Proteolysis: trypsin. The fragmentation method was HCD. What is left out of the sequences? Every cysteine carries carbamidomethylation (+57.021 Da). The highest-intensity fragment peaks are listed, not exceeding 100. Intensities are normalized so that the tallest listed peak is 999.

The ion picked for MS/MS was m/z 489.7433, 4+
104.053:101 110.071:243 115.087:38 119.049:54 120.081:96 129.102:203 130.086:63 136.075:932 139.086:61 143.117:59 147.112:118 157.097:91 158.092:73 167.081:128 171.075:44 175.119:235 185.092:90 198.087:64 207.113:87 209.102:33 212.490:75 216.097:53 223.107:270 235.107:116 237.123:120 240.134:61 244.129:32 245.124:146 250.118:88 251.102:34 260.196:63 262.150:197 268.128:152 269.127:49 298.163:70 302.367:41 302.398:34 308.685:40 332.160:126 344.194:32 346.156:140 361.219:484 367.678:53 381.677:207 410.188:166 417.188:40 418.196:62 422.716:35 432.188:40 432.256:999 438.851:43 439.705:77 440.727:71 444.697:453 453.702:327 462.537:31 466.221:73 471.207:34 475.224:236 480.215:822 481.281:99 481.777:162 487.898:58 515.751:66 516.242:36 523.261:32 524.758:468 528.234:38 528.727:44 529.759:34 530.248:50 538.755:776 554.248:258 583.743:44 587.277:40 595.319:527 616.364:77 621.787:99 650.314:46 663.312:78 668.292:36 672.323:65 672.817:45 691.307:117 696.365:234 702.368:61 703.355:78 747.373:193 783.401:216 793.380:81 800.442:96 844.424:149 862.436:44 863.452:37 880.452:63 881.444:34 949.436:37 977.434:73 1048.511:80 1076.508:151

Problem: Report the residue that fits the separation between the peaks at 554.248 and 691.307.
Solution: A residue mass of 137.059, that of histidine (H), matches the observed gap of 137.059.

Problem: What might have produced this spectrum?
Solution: MREHHAGSAVPSTYAVSR, almost certain

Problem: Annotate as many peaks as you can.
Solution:
ion	m/z
y1+	175.119
y2+	262.150
y3+	361.219
y4+	432.256
y5+	595.319
y5++	298.163
y6+	696.365
y7+	783.401
y8+	880.452
y8++	440.727
b3+	417.188
b3++	209.102
b4+	554.248
b5+	691.307
b5++	346.156
b6++	381.677
b7++	410.188
b8++	453.702
b9+	977.434
b10+	1076.508
b10++	538.755
b11++	587.277
y1-NH3+	158.092
y2-NH3+	245.124
y3-NH3+	344.194
y8-H2O+	862.436
b8-H2O++	444.697
b9-H2O++	480.215
b10-NH3++	530.248
b12-H2O++	621.787
b13-H2O++	672.323
a5+	663.312
a10+	1048.511
int. PS-CO	157.097
int. PS-H2O	167.081
int. PS	185.092
int. AGS-H2O	198.087
int. YA-CO	207.113
int. AGS	216.097
int. YA	235.107
immonium M	104.053
immonium H	110.071
immonium Y	136.075
b13-H2O++ M+1	672.817
y8-H2O+ M+1	863.452
y8+ M+1	881.444
Another precursor seems to contribute: SYSSKDPSPTLASK (3+, m/z 489.92): y1+ 147.112, b2+ 251.102, y6+ 616.364, b6+ 668.292, y8+ 800.442, b9+ 949.436